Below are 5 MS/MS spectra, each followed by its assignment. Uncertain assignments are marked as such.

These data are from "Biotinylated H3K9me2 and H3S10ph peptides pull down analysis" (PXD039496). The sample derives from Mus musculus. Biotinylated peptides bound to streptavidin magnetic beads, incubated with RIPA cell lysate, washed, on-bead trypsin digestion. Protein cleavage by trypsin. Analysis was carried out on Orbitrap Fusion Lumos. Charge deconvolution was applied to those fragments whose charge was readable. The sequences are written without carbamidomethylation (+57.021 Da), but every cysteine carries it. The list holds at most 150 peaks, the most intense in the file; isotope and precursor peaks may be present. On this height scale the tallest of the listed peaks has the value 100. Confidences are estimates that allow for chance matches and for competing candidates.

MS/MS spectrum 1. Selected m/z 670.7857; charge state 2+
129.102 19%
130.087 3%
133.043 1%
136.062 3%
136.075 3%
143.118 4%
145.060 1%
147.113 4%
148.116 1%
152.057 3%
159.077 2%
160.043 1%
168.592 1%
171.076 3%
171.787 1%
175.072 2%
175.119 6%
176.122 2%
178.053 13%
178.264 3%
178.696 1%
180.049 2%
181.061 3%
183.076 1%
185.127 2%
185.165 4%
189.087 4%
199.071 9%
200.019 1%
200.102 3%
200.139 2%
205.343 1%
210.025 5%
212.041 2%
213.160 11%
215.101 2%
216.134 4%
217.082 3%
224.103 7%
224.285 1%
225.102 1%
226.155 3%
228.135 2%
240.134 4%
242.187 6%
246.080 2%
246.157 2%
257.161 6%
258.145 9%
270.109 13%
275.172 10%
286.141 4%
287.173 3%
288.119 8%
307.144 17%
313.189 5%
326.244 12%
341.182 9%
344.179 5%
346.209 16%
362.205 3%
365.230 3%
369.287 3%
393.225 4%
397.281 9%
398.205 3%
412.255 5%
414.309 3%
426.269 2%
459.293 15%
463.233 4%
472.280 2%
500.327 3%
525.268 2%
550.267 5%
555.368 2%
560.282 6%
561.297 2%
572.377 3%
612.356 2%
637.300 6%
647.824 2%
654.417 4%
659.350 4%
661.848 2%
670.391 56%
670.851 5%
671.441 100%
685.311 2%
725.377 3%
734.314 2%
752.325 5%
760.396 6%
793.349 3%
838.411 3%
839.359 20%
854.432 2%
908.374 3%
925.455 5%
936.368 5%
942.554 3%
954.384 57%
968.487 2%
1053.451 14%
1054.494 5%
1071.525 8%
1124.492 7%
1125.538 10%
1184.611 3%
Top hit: ESAVDSS[Formyl]SSGVCK
Assignment confidence: fairly confident, 85%
PTMs: formylation on S7
Measured neutral mass: 1339.557 Da
Ions assigned:
ion	m/z
y9	954.384
y8	839.359
y1-18	129.102
y2	307.144
y10	1053.451
b3-18	270.109
int. SAV	258.145
b2-18	199.071
b3	288.119
y11	1124.492
y6	637.300
y9-18	936.368
y5	550.267
y7	752.325
y4	463.233
y1	147.113
a2	189.087
int. SAV-18	240.134
int. AVD	286.141
b2	217.082
y1-17	130.087
y7-18	734.314
immonium C(cam)	133.043

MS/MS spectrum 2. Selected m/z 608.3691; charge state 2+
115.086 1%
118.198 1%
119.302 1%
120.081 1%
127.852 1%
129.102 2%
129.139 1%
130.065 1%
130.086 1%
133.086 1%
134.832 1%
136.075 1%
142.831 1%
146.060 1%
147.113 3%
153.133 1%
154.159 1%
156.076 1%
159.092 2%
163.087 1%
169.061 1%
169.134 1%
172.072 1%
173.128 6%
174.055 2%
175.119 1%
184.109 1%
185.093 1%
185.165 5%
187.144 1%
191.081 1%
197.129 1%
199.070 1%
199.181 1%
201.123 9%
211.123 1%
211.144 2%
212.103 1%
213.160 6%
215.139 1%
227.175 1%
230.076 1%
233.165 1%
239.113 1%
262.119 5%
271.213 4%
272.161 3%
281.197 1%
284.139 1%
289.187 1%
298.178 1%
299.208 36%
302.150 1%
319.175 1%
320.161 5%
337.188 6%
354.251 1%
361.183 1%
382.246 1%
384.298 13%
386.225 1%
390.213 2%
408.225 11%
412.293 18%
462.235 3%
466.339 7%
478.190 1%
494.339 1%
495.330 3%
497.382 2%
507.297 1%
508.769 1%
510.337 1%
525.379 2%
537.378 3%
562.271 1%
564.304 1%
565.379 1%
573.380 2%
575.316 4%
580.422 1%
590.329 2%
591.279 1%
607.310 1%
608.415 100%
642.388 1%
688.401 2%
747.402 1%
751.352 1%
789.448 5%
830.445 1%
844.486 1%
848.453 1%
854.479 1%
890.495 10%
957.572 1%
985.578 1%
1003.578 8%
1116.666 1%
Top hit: VLITTLITAS[Formyl]R
Assignment confidence: fairly confident, 85%
PTMs: formylation on S10
From protein: Putative helicase MOV-10 (Mov10, P23249)
Species: Mus musculus
Measured neutral mass: 1214.724 Da
Ions assigned:
ion	m/z
y8	890.495
y9	1003.578
b2	213.160
a2	185.165
y7	789.448
y5	575.316
y4	462.235
y6	688.401
y1	175.119
y10	1116.666
y3	361.183
y7-18^2+	386.225

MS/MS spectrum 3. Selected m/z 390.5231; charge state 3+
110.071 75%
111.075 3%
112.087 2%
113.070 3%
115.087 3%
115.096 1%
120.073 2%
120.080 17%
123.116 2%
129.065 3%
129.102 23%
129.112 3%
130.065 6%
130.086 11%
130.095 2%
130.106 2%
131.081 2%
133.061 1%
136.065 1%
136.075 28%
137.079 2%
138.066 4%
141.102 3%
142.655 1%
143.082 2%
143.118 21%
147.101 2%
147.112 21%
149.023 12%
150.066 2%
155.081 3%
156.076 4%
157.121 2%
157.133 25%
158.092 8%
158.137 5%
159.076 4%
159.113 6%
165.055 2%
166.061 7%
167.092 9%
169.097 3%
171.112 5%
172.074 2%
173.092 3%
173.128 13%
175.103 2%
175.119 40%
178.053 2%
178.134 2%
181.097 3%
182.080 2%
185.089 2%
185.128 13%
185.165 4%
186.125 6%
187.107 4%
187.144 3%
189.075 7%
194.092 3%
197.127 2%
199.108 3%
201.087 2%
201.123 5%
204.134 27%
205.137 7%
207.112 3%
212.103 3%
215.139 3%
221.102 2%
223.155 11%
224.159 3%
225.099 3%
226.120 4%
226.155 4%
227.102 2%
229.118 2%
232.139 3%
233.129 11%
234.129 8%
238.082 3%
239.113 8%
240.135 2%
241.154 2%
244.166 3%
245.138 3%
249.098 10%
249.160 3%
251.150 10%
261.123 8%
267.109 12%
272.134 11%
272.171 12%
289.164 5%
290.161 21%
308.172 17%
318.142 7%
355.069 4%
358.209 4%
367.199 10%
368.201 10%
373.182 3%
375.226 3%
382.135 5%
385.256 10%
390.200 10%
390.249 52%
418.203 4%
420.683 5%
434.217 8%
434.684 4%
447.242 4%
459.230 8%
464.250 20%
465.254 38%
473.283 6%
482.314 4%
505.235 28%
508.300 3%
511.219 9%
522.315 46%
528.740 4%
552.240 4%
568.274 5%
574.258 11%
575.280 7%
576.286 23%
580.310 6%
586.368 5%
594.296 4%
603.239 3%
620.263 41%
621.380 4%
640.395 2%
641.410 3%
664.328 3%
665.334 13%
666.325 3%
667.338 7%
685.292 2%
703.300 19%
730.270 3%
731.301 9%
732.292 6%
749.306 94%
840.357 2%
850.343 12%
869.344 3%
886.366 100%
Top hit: LGIHEDS[Formyl]TNR
Assignment confidence: tentative, 45%
Close rivals: LGIHEDST[Formyl]NR, tentative, 40%
From protein: Heat shock protein HSP 90-beta (Hsp90ab1, P11499)
Species: Mus musculus
Measured neutral mass: 1168.547 Da
Ions assigned, taking the likeliest candidate:
ion	m/z
y7	886.366
y6	749.306
immonium H	110.071
y5	620.263
y1	175.119
y4	505.235
a2	143.118
int. GIH	308.172
b6	665.334
y2-17	272.134
y6-18	731.301
y1-17	158.092
int. HED	382.135
b2	171.112
y2	289.164
y7-18^2+	434.684
y9^2+	528.740
immonium R	129.112
y3-17	373.182
immonium H iso1	111.075
y5-17	603.239
y7-17	869.344
immonium R-17	112.087

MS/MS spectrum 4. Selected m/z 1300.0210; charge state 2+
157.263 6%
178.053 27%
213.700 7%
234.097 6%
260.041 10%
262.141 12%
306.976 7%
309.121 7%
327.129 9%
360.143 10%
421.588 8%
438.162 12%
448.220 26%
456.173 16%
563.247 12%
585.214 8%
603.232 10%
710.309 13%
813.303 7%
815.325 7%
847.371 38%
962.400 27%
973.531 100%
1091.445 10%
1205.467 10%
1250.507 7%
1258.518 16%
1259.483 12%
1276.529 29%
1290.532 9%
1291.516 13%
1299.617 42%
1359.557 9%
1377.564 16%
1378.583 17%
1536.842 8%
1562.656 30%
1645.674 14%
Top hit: ENTEEANTM[Oxidation]GQTANEDHFDWDK with an M+1 precursor
Assignment confidence: confident, 99%
PTMs: oxidation on M9
From protein: Scm polycomb group protein like 2 (Scml2, B1AVB2)
Species: Mus musculus
Measured neutral mass: 2598.027 Da (M+1 peak)
Ions assigned:
ion	m/z
y6	847.371
y13	1562.656
y10	1276.529
y7	962.400
y3	448.220
b4-18	456.173
y10-18	1258.518
y11	1377.564
y5	710.309
y10-17	1259.483
y4	563.247
y2	262.141
y9	1205.467
y8	1091.445
b5	603.232
int. TEE	360.143
b3-18	327.129
prec-18^2+	1290.532
y11-18	1359.557
b5-18	585.214

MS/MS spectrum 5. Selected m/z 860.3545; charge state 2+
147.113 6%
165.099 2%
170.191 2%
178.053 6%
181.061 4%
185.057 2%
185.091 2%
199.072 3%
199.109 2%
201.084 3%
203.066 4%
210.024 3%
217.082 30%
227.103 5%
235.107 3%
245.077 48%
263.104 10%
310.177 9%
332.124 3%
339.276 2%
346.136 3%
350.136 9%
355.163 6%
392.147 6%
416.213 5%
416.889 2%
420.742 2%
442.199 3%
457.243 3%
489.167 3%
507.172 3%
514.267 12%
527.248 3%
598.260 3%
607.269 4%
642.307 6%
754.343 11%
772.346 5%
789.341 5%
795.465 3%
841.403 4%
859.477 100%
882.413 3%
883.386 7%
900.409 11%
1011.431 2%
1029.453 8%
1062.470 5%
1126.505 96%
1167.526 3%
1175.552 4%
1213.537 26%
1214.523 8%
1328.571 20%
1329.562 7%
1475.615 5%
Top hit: DEFDSPEQT[Formyl]EGFYK
Assignment confidence: fairly confident, 90%
PTMs: formylation on T9
From protein: Ribosomal L1 domain-containing protein 1 (Rsl1d1, Q8BVY0)
Species: Mus musculus
Measured neutral mass: 1718.694 Da
Ions assigned:
ion	m/z
y9	1126.505
b2	245.077
a2	217.082
y10	1213.537
y11	1328.571
y4	514.267
y6-18	754.343
y7	900.409
int. FD	263.104
y2	310.177
int. FDS	350.136
y8	1029.453
y7-17	883.386
y1	147.113
int. PEQ	355.163
b3	392.147
int. PE	227.103
y6	772.346
int. DS	203.066
y10^2+	607.269
y3	457.243
int. FD-28	235.107
int. FDS-18	332.124
b4	507.172
y7-17^2+	442.199
int. PE-28	199.109
int. SP	185.091
int. DS-18	185.057